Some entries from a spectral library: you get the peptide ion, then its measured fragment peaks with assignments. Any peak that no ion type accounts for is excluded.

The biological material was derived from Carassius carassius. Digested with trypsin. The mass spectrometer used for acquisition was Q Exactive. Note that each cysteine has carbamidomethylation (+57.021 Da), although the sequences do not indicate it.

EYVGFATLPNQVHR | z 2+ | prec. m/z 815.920
<pre>
1) 750.4028 (100.0) (y6)
2) 1035.5640 (41.6) (y9)
3) 964.5272 (40.3) (y8)
4) 1239.6498 (26.6) (y11)
5) 863.4674 (11.1) (y7)
6) 293.1138 (4.5) (b2)
7) 175.1190 (4.1) (y1)
</pre>
Confidence in the match: 99%

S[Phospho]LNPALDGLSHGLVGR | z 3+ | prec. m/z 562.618
<pre>
1) 1291.7146 (100.0) (y13)
2) 297.1562 (24.7) (b3-98)
3) 1123.6207 (15.7) (y11)
4) 895.5148 (15.4) (y9)
5) 725.4068 (14.0) (y7)
6) 431.2432 (12.7) (y13^3)
7) 1010.5359 (9.7) (y10)
8) 597.8257 (5.9) (y12^2)
9) 501.3130 (5.7) (y5)
10) 319.6892 (5.5) (y6^2)
11) 448.2607 (5.4) (y9^2)
12) 638.3693 (5.4) (y6)
13) 397.2047 (3.9) (int. PALD)
14) 169.0973 (3.8) (int. PA)
15) 529.9572 (3.3) (parent-98^3)
16) 175.1189 (2.6) (y1)
</pre>
Confidence in the match: 99%